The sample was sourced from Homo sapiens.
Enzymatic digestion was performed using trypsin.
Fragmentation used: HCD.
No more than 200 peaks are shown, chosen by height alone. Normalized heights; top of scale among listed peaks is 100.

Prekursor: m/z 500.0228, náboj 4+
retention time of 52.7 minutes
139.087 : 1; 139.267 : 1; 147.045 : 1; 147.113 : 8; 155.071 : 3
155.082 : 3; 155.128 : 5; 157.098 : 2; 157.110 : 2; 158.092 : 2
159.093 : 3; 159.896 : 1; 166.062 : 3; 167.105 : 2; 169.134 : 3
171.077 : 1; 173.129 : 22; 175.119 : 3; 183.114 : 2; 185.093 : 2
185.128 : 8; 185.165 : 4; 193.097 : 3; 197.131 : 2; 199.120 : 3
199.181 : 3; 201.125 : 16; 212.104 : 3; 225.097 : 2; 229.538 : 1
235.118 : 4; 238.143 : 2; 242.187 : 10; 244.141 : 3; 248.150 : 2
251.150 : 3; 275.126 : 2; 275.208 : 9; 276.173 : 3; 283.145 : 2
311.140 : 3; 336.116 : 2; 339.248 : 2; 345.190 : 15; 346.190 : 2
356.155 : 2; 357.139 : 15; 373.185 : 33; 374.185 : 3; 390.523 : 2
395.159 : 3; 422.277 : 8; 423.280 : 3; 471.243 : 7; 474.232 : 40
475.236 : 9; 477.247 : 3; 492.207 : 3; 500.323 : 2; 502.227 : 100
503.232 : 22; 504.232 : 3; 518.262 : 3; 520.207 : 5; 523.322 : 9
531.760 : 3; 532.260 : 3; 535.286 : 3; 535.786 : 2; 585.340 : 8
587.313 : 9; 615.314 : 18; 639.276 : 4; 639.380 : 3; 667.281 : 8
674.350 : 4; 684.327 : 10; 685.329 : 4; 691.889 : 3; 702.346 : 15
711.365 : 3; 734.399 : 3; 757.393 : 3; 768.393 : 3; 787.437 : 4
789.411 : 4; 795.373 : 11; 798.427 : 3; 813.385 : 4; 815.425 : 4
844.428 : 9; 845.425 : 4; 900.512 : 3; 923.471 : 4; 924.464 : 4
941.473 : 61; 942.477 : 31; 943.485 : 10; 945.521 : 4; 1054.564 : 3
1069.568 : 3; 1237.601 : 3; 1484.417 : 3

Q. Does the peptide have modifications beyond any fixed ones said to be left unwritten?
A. No, none.

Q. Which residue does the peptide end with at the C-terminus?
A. K = lysine.

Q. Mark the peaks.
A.
147.113 → y1
275.208 → y2
422.277 → y3
585.340 → y4
757.393 → y6
844.428 → y7
941.473 → y8
471.243 → y8^2
1069.568 → y9
535.286 → y9^2
691.889 → y12^2
244.141 → b2
373.185 → b3
502.227 → b4
615.314 → b5
702.346 → b6
815.425 → b7
923.471 → y8-18
639.380 → y11-18^2
356.155 → b3-17
684.327 → b6-18
345.190 → a3
474.232 → a4
587.313 → a5
674.350 → a6
787.437 → a7
157.098 → PS-28 internal
173.129 → LS-28 internal
183.114 → LS-18 internal
185.093 → PS internal
201.125 → LS internal
242.187 → LK internal
276.173 → FK internal
283.145 → YF-28 internal
311.140 → YF internal
357.139 → PSGD internal
520.207 → PSGDY internal
374.185 → b3 isotope
423.280 → y3 isotope
475.236 → a4 isotope
503.232 → b4 isotope
504.232 → b4 2nd isotope
535.786 → y9^2 isotope
685.329 → b6-18 isotope
845.425 → y7 isotope
942.477 → y8 isotope
943.485 → y8 2nd isotope

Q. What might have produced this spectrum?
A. RSEELSLLKPSGDYFKK [99%]

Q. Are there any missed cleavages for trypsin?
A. 2, namely after R1 and K16.

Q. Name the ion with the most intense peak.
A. m/z 502.227 is due to b4, that is, the first 4 residues (RSEE), charge 1+.

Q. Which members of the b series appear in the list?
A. b2, b3, b4, b5, b6 and b7.

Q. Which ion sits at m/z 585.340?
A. That's y4 at m/z 585.340, in other words the last 4 residues (YFKK), charge 1+.